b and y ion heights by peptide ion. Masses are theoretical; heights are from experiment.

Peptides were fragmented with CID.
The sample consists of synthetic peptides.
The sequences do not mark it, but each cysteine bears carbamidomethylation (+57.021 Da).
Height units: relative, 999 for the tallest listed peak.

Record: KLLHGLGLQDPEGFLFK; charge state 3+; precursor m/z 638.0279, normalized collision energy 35
(204.136 9) "y3++" / (242.186 14) "b2" / (275.179 2) "b5++" /
(294.181 54) "y2" / (306.181 6) "y5++" / (331.721 23) "b6++" /
(355.270 132) "b3" / (360.232 22) "b7++" / (370.703 13) "y6++" /
(407.265 66) "y3" / (416.774 194) "b8++" / (419.229 395) "y7++" /
(476.742 75) "y8++" / (480.803 518) "b9++" / (492.329 171) "b4" /
(538.317 906) "b10++" / (540.772 87) "y9++" / (549.351 65) "b5" /
(554.334 71) "y4" / (586.843 62) "b11++" / (597.314 118) "y10++" /
(611.355 223) "y5" / (651.364 84) "b12++" / (662.435 138) "b6" /
(679.875 37) "b13++" / (682.366 44) "y12++" / (710.877 205) "y13++" /
(719.456 118) "b7" / (740.398 157) "y6" / (753.409 110) "b14++" /
(779.407 154) "y14++" / (809.951 161) "b15++" / (832.540 252) "b8" /
(835.949 107) "y15++" / (837.451 999) "y7" / (883.485 272) "b16++" /
(892.491 169) "y16++" / (952.477 464) "y8" / (960.599 61) "b9" /
(1075.626 188) "b10" / (1080.536 82) "y9" / (1172.679 3) "b11" /
(1193.620 4) "y10" / (1250.642 17) "y11" / (1358.743 1) "b13" /
(1363.726 2) "y12" / (1420.747 3) "y13"

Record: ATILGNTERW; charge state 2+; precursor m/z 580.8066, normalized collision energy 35
(173.092 9) "b2" / (205.097 68) "y1" / (286.176 137) "b3" /
(353.169 11) "y5++" / (361.198 82) "y2" / (399.260 258) "b4" /
(438.222 119) "y7++" / (456.282 67) "b5" / (478.762 114) "b9++" /
(490.241 84) "y3" / (494.764 365) "y8++" / (545.288 25) "y9++" /
(570.325 23) "b6" / (591.289 90) "y4" / (671.372 37) "b7" /
(705.331 193) "y5" / (762.353 999) "y6" / (800.415 22) "b8" /
(875.437 343) "y7" / (956.516 263) "b9" / (988.521 57) "y8" /
(1089.569 1) "y9"

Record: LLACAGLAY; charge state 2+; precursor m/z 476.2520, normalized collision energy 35
(182.081 659) "y1" / (227.175 42) "b2" / (253.118 270) "y2" /
(298.213 41) "b3" / (366.202 60) "y3" / (423.224 193) "y4" /
(458.243 429) "b4" / (494.261 173) "y5" / (529.280 143) "b5" /
(586.302 59) "b6" / (654.292 59) "y6" / (699.386 335) "b7" /
(725.329 38) "y7" / (770.423 999) "b8" / (838.413 15) "y8"

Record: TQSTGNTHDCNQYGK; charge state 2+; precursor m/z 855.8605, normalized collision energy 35
(317.146 31) "b3" / (367.198 185) "y3" / (475.215 21) "b5" /
(495.256 80) "y4" / (511.211 27) "y8++" / (561.735 20) "y9++" /
(589.258 33) "b6" / (609.299 91) "y5" / (618.757 16) "y10++" /
(647.267 100) "y11++" / (672.765 74) "b12++" / (690.305 44) "b7" /
(697.791 285) "y12++" / (741.307 999) "y13++" / (754.297 39) "b13++" /
(769.330 411) "y6" / (782.808 70) "b14++" / (805.337 101) "y14++" /
(827.364 206) "b8" / (884.357 431) "y7" / (942.391 356) "b9" /
(1021.416 442) "y8" / (1102.422 83) "b10" / (1122.463 263) "y9" /
(1216.465 96) "b11" / (1236.506 118) "y10" / (1293.528 244) "y11" /
(1344.523 219) "b12" / (1394.575 105) "y12" / (1481.607 244) "y13" /
(1507.587 245) "b13" / (1564.608 63) "b14"

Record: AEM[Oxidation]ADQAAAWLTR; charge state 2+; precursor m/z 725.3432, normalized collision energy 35
(276.167 193) "y2" / (348.122 77) "b3" / (359.206 3) "y6++" /
(389.251 674) "y3" / (419.159 66) "b4" / (516.267 40) "y9++" /
(534.186 187) "b5" / (575.330 999) "y4" / (625.303 540) "y11++" /
(646.367 759) "y5" / (662.245 210) "b6" / (689.825 31) "y12++" /
(717.404 629) "y6" / (733.282 99) "b7" / (788.441 550) "y7" /
(804.319 418) "b8" / (875.356 628) "b9" / (916.500 326) "y8" /
(1031.527 289) "y9" / (1061.436 653) "b10" / (1102.564 260) "y10" /
(1174.520 306) "b11" / (1249.599 39) "y11" / (1275.567 111) "b12" /
(1378.642 1) "y12"

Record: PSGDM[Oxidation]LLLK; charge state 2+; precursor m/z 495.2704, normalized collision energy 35
(147.113 68) "y1" / (185.092 188) "b2" / (242.114 39) "b3" /
(260.197 160) "y2" / (357.140 309) "b4" / (373.281 65) "y3" /
(403.228 10) "y7++" / (446.744 54) "y8++" / (486.365 528) "y4" /
(504.176 12) "b5" / (617.260 91) "b6" / (633.400 362) "y5" /
(730.344 227) "b7" / (748.427 73) "y6" / (805.449 999) "y7" /
(843.428 303) "b8" / (892.481 984) "y8"

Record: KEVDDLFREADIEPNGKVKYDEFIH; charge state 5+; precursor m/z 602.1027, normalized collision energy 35
(179.110 1) "b3++" / (258.145 6) "b2" / (269.161 14) "y2" /
(273.140 1) "y4++" / (294.137 1) "b5++" / (335.178 11) "b8+++" /
(357.213 9) "b3" / (378.193 1) "b9+++" / (393.545 4) "y9+++" /
(412.185 22) "y6++" / (412.552 22) "y10+++" / (416.229 16) "y3" /
(424.213 3) "b7++" / (440.214 4) "b11+++" / (450.566 5) "y11+++" /
(472.240 41) "b4" / (476.232 4) "y7++" / (477.909 174) "b12+++" /
(502.264 10) "b8++" / (520.923 19) "b13+++" / (525.766 31) "y8++" /
(525.932 31) "y13+++" / (545.272 50) "y4" / (553.274 8) "b14+++" /
(566.785 10) "b9++" / (587.267 60) "b5" / (589.814 24) "y9++" /
(610.295 7) "b16+++" / (618.325 96) "y10++" / (625.648 13) "y16+++" /
(652.994 18) "b17+++" / (659.817 554) "b11++" / (660.299 554) "y5" /
(668.662 32) "y17+++" / (675.346 78) "y11++" / (700.351 14) "b6" /
(716.359 635) "b12++" / (720.695 108) "y18+++" / (723.872 999) "y12++" /
(728.715 27) "b19+++" / (769.718 42) "y19+++" / (780.881 660) "b13++" /
(788.394 44) "y13++" / (807.413 16) "y20+++" / (821.411 7) "b21+++" /
(823.362 33) "y6" / (829.407 8) "b14++" / (847.420 35) "b7" /
(864.426 7) "b22+++" / (884.098 53) "y22+++" / (886.429 8) "b15++" /
(902.449 35) "y15++" / (913.448 26) "b23+++" / (914.939 13) "b16++" /
(937.968 3) "y16++" / (951.143 14) "b24+++" / (951.457 14) "y7" /
(960.135 7) "y24+++" / (978.987 3) "b17++" / (1002.489 3) "y17++" /
(1003.521 7) "b8" / (1028.521 4) "b18++" / (1050.526 16) "y8" /
(1080.540 7) "y18++" / (1092.568 3) "b19++" / (1132.563 2) "b9" /
(1178.620 10) "y9" / (1203.600 2) "b10" / (1210.616 1) "y20++" /
(1231.614 1) "b21++" / (1235.642 2) "y10" / (1268.129 1) "y21++" /
(1296.135 1) "b22++" / (1318.627 2) "b11" / (1349.685 1) "y11" /
(1426.211 1) "b24++" / (1431.711 1) "b12" / (1446.738 1) "y12" /
(1560.754 1) "b13"